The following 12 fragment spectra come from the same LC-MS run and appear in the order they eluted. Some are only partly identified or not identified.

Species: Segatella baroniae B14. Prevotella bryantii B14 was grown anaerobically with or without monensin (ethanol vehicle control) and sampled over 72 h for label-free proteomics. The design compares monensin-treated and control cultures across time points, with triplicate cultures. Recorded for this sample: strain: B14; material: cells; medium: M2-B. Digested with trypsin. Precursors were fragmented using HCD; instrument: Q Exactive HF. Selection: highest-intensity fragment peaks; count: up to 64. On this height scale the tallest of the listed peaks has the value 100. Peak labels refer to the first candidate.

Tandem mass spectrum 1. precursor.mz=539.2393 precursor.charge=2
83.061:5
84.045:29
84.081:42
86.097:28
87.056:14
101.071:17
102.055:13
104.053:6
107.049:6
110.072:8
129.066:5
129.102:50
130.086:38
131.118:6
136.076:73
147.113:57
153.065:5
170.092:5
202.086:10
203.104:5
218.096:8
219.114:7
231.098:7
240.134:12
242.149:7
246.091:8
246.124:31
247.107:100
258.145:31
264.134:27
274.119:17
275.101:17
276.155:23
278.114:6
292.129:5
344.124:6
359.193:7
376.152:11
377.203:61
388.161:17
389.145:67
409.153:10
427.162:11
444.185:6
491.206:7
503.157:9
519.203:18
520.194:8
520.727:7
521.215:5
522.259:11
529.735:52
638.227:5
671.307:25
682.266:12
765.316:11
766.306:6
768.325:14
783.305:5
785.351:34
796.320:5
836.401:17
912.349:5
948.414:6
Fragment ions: 147.113 y_1+ | 276.155 y_2+ | 377.203 y_3+ | 671.307 y_5+ | 785.351 y_6+ | 948.414 y_7+ | 292.129 b_2+ | 129.102 y_1-H2O+ | 130.086 y_1-NH3+ | 258.145 y_2-H2O+ | 359.193 y_3-H2O+ | 522.259 y_4-H2O+ | 768.325 y_6-NH3+ | 274.119 b_2-H2O+ | 275.101 b_2-NH3+ | 388.161 b_3-H2O+ | 389.145 b_3-NH3+ | 519.203 b_4-H2O+ | 682.266 b_5-H2O+ | 912.349 b_7-H2O+ | 101.071 a_1+ | 264.134 a_2+ | 529.735 p-H2O++ | 203.104 int TE-CO | 218.096 int NM-CO | 231.098 int TE | 246.091 int NM | 278.114 int YN | 409.153 int YNM | 84.045 Imm-E-H2O | 84.081 Imm-K-NH3 | 87.056 Imm-N | 102.055 Imm-E | 104.053 Imm-M | 136.076 Imm-Y
Interpretation: QYNMYTEK as its M+1 isotope
Certainty: 0.99

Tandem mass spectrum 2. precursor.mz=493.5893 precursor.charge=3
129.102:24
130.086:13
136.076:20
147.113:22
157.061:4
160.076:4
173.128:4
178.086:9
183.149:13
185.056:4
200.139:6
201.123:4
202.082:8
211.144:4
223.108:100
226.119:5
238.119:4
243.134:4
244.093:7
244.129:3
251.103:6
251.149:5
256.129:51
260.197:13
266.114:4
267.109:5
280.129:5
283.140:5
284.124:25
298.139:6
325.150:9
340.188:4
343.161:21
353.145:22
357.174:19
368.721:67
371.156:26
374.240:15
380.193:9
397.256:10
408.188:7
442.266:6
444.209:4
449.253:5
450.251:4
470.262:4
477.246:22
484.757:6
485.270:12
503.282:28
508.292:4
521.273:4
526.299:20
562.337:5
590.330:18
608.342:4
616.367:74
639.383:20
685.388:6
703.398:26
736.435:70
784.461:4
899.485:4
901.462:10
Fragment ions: 147.113 y_1+ | 503.282 y_4+ | 901.462 y_8+ | 129.102 y_1-H2O+ | 130.086 y_1-NH3+ | 485.270 y_4-H2O+ | 136.076 Imm-Y
Interpretation: LGYDKPSVDDIQK as its M+1 isotope
Certainty: 0.55

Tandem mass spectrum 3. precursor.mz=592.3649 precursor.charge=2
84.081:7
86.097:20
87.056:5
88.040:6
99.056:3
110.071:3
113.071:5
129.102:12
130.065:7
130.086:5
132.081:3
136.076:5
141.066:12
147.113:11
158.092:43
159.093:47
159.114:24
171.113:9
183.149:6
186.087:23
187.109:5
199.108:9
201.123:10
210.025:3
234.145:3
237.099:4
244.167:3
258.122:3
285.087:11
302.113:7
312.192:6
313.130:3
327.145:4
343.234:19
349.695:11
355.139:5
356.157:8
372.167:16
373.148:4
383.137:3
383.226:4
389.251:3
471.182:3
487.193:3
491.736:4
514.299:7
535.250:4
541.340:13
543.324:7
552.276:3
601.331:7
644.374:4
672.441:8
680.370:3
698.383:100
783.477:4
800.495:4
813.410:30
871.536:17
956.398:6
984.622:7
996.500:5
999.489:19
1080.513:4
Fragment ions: 147.113 y_1+ | 389.251 y_3+ | 672.441 y_6+ | 800.495 y_7+ | 871.536 y_8+ | 984.622 y_9+ | 541.340 y_10++ | 199.108 b_2+ | 312.192 b_3+ | 383.226 b_4+ | 129.102 y_1-H2O+ | 130.086 y_1-NH3+ | 783.477 y_7-NH3+ | 171.113 a_2+ | 84.081 Imm-K-NH3 | 86.097 Imm-L/I | 87.056 Imm-N
Interpretation: TPIAQGLLNKK as its M+1 isotope
Certainty: 0.99

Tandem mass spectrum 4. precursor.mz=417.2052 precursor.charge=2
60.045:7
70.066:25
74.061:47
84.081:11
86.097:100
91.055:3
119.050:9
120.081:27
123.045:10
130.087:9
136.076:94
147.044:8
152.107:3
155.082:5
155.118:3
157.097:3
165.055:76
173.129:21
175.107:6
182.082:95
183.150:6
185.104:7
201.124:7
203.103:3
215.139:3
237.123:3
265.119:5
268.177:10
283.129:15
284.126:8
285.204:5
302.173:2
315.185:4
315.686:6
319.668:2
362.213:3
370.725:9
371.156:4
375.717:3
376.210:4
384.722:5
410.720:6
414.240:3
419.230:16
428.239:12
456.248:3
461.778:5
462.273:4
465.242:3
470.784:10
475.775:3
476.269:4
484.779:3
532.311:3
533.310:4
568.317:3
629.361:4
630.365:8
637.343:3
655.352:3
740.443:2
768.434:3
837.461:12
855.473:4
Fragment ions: -
Interpretation: not identified

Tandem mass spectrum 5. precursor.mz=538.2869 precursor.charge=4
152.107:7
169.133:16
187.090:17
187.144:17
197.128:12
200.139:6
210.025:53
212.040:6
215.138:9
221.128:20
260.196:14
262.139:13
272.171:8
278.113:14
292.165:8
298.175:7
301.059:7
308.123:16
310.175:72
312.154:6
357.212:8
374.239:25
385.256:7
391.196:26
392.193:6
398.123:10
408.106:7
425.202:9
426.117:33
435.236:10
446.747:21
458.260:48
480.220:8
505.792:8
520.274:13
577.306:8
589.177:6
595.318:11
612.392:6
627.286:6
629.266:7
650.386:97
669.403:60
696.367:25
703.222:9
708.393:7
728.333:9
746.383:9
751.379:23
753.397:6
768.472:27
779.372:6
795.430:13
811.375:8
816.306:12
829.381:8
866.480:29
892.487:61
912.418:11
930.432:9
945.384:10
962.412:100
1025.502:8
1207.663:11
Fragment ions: 262.139 y_2+ | 458.260 y_4+ | 595.318 y_5+ | 696.367 y_6+ | 795.430 y_7+ | 892.487 y_8+ | 446.747 y_8++ | 1207.663 y_11+ | 215.138 b_2+ | 577.306 y_5-H2O+ | 197.128 b_2-H2O+ | 298.175 b_3-H2O+ | 1025.502 b_10-H2O+ | 187.144 a_2+ | 312.154 int PVD | 435.236 int PVTH
Interpretation: LTTFDGAHVTTLPVTHPVDK as its M+1 isotope
Certainty: 0.90

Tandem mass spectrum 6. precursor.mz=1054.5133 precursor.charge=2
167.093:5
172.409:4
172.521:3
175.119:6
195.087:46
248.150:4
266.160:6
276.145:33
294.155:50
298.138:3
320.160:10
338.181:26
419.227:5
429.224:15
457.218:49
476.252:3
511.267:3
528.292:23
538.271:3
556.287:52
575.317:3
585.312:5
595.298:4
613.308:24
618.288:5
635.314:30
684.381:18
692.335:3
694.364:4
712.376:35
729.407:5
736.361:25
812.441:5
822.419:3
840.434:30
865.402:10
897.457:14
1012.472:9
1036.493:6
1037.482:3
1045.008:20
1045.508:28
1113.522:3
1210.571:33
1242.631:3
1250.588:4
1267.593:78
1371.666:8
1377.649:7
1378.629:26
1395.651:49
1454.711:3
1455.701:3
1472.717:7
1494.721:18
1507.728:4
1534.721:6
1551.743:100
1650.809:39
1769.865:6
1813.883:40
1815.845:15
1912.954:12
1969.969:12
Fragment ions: 175.119 y_1+ | 338.181 y_2+ | 635.314 y_5+ | 736.361 y_6+ | 865.402 y_7+ | 1012.472 y_8+ | 1113.522 y_9+ | 1210.571 y_10+ | 1267.593 y_11+ | 1395.651 y_12+ | 1494.721 y_13+ | 1551.743 y_14+ | 1650.809 y_15+ | 1813.883 y_16+ | 1912.954 y_17+ | 1969.969 y_18+ | 195.087 b_2+ | 294.155 b_3+ | 457.218 b_4+ | 556.287 b_5+ | 613.308 b_6+ | 712.376 b_7+ | 840.434 b_8+ | 897.457 b_9+ | 1242.631 b_12+ | 1371.666 b_13+ | 1472.717 b_14+ | 618.288 y_5-NH3+ | 1377.649 y_12-H2O+ | 1378.629 y_12-NH3+ | 1534.721 y_14-NH3+ | 276.145 b_3-H2O+ | 595.298 b_6-H2O+ | 694.364 b_7-H2O+ | 822.419 b_8-H2O+ | 1454.711 b_14-H2O+ | 1455.701 b_14-NH3+ | 167.093 a_2+ | 266.160 a_3+ | 429.224 a_4+ | 528.292 a_5+ | 585.312 a_6+ | 684.381 a_7+ | 812.441 a_8+ | 1045.008 p-H2O++ | 1045.508 p-NH3++ | 298.138 int PAE | 320.160 int GVY | 419.227 int GVYV
Interpretation: HGVYVGVQGPTFETPAEYR as its M+1 isotope
Certainty: 0.99

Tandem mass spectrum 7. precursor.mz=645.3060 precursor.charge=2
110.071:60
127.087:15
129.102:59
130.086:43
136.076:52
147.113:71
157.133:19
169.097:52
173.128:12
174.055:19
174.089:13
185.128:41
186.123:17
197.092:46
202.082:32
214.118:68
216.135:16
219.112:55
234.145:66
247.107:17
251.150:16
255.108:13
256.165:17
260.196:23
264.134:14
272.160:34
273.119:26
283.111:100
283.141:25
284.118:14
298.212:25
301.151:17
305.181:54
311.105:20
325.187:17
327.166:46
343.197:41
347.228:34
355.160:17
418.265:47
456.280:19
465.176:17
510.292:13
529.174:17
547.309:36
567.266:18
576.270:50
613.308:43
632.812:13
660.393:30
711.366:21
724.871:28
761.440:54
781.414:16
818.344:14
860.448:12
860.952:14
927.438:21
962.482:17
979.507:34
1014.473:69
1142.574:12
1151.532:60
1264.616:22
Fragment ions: 147.113 y_1+ | 234.145 y_2+ | 305.181 y_3+ | 418.265 y_4+ | 547.309 y_5+ | 660.393 y_6+ | 761.440 y_7+ | 979.507 y_8+ | 1142.574 y_9+ | 311.105 b_2+ | 529.174 b_3+ | 129.102 y_1-H2O+ | 130.086 y_1-NH3+ | 216.135 y_2-H2O+ | 962.482 y_8-NH3+ | 247.107 b_2-CH4SO+ | 465.176 b_3-CH4SO+ | 283.111 a_2+ | 613.308 p-CH4SO++ | 272.160 int LAS | 136.076 Imm-Y
Interpretation: M(ox)YW(diox)TLELASK
Certainty: 0.90

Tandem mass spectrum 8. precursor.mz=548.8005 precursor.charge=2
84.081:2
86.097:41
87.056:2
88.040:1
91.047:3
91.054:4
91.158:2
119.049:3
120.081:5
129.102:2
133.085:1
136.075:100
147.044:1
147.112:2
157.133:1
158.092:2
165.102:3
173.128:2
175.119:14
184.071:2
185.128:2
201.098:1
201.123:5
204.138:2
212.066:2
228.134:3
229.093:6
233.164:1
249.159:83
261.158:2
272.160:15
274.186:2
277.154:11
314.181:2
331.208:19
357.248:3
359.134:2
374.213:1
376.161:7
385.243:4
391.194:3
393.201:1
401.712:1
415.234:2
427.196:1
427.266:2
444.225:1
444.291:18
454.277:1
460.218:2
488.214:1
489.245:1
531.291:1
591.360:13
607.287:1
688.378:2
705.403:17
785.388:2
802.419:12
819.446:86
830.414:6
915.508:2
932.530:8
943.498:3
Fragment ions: 175.119 y_1+ | 274.186 y_2+ | 331.208 y_3+ | 444.291 y_4+ | 591.360 y_5+ | 705.403 y_6+ | 819.446 y_7+ | 932.530 y_8+ | 277.154 b_2+ | 391.194 b_3+ | 158.092 y_1-NH3+ | 314.181 y_3-NH3+ | 427.266 y_4-NH3+ | 688.378 y_6-NH3+ | 802.419 y_7-NH3+ | 401.712 y_7-NH3++ | 915.508 y_8-NH3+ | 488.214 b_4-NH3+ | 249.159 a_2+ | 201.098 int NN-CO | 228.134 int IN | 229.093 int NN | 233.164 int FL-CO | 261.158 int FL | 376.161 int NNF | 489.245 int INNF | 86.097 Imm-L/I | 87.056 Imm-N | 120.081 Imm-F | 136.075 Imm-Y
Interpretation: YINNFLGVR as its M+1 isotope
Certainty: 0.99

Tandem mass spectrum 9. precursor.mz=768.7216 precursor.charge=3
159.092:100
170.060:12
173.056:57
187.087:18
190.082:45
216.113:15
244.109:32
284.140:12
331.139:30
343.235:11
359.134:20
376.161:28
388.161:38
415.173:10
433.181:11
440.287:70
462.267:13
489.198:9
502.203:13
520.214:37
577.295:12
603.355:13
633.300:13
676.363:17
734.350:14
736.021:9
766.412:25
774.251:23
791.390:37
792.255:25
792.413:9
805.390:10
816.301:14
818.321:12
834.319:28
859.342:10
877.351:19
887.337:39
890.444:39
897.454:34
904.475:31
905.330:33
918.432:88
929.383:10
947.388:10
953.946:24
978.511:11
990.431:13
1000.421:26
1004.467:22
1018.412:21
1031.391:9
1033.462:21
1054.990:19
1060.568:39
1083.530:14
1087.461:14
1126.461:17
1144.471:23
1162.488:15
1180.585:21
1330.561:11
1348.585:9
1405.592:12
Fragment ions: 462.267 y_4+ | 577.295 y_5+ | 676.363 y_6+ | 791.390 y_7+ | 904.475 y_8+ | 1060.568 y_10+ | 918.432 b_9+ | 1033.462 b_10+ | 805.390 b_16-H2O++
Interpretation: AKPGTFDNSDPIGVLDVDISSR as its M+1 isotope
Certainty: 0.90

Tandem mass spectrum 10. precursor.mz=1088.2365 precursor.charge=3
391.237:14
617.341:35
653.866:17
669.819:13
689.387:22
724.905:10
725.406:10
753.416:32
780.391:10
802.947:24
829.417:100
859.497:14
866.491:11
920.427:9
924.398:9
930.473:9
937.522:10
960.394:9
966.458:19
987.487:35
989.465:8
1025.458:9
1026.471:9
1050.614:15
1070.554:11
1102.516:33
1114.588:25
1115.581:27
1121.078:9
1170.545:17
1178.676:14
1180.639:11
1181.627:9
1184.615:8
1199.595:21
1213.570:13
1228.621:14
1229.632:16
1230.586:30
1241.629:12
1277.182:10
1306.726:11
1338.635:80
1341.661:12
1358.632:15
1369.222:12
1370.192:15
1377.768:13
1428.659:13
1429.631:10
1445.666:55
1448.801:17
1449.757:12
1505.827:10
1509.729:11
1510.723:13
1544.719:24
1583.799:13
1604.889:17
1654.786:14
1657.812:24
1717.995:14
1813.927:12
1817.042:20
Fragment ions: 617.341 y_6+ | 829.417 y_8+ | 930.473 y_9+ | 987.487 y_10+ | 1102.516 y_11+ | 1230.586 y_12+ | 1358.632 y_13+ | 1445.666 y_14+ | 1544.719 y_15+ | 1657.812 y_16+ | 1813.927 y_18+ | 866.491 b_8+ | 937.522 b_9+ | 1050.614 b_10+ | 1178.676 b_11+ | 1306.726 b_13+ | 653.866 b_13++ | 1377.768 b_14+ | 689.387 b_14++ | 1448.801 b_15+ | 724.905 b_15++ | 1505.827 b_16+ | 753.416 b_16++ | 1604.889 b_17+ | 802.947 b_17++ | 1717.995 b_18+ | 859.497 b_18++ | 1817.042 b_19+ | 1428.659 y_14-NH3+ | 725.406 b_15++ iso1
Interpretation: RVPTNIGQALQGAAAGVLVSQQDGTPDGNSAIR as its M+1 isotope
Certainty: 0.99

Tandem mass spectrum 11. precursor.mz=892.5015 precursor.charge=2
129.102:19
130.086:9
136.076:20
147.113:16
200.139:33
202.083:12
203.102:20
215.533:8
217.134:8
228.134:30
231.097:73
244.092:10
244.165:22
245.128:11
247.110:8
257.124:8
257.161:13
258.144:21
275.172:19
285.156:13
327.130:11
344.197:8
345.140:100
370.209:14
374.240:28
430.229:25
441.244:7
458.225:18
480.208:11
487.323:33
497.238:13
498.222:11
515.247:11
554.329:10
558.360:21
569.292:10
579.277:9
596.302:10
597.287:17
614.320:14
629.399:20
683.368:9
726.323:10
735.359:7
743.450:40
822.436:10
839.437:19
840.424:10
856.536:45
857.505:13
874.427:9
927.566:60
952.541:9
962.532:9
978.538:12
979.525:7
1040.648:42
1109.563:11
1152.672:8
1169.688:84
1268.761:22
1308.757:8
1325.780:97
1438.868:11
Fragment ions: 147.113 y_1+ | 275.172 y_2+ | 374.240 y_3+ | 487.323 y_4+ | 558.360 y_5+ | 629.399 y_6+ | 743.450 y_7+ | 856.536 y_8+ | 927.566 y_9+ | 1040.648 y_10+ | 1169.688 y_11+ | 1268.761 y_12+ | 1325.780 y_13+ | 1438.868 y_14+ | 231.097 b_2+ | 345.140 b_3+ | 458.225 b_4+ | 515.247 b_5+ | 614.320 b_6+ | 129.102 y_1-H2O+ | 130.086 y_1-NH3+ | 257.161 y_2-H2O+ | 258.144 y_2-NH3+ | 1152.672 y_11-NH3+ | 1308.757 y_13-NH3+ | 327.130 b_3-H2O+ | 497.238 b_5-H2O+ | 498.222 b_5-NH3+ | 596.302 b_6-H2O+ | 597.287 b_6-NH3+ | 726.323 b_7-NH3+ | 203.102 a_2+ | 430.229 a_4+ | 200.139 int NI-CO | 228.134 int NI | 244.092 int EN | 257.124 int NAA | 285.156 int NIG | 370.209 int ALNA
Interpretation: TENIGVELALNAALVQK as its M+1 isotope
Certainty: 0.99

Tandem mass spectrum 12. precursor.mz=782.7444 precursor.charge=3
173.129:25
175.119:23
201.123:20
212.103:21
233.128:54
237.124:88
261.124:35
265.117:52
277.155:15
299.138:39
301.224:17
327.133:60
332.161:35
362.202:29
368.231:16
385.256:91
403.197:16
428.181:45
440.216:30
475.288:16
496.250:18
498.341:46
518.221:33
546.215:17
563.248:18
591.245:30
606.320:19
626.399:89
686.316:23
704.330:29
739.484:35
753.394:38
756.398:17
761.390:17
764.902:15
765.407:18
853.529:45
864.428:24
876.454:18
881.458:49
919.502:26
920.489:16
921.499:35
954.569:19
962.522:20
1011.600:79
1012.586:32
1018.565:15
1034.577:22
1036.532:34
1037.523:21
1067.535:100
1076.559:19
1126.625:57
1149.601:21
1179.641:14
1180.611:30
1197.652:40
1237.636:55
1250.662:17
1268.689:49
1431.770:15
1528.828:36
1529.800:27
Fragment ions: 175.119 y_1+ | 385.256 y_3+ | 498.341 y_4+ | 626.399 y_5+ | 739.484 y_6+ | 853.529 y_7+ | 954.569 y_8+ | 1011.600 y_9+ | 1126.625 y_10+ | 1197.652 y_11+ | 1268.689 y_12+ | 1431.770 y_13+ | 1528.828 y_14+ | 764.902 y_14++ | 265.117 b_2+ | 428.181 b_3+ | 591.245 b_4+ | 704.330 b_5+ | 368.231 y_3-NH3+ | 1179.641 y_11-H2O+ | 1180.611 y_11-NH3+ | 1250.662 y_12-H2O+ | 756.398 y_14-NH3++ | 686.316 b_5-H2O+ | 237.124 a_2+ | 563.248 a_4+ | 233.128 int PY-CO | 261.124 int PY | 277.155 int YI | 299.138 int YY-CO | 327.133 int YY | 332.161 int PYA | 403.197 int PYAA | 440.216 int YYI | 518.221 int PYAAD | 765.407 y_14++ iso1
Interpretation: TYYYIIPYAADGTNIQLPLR as its M+1 isotope
Certainty: 0.99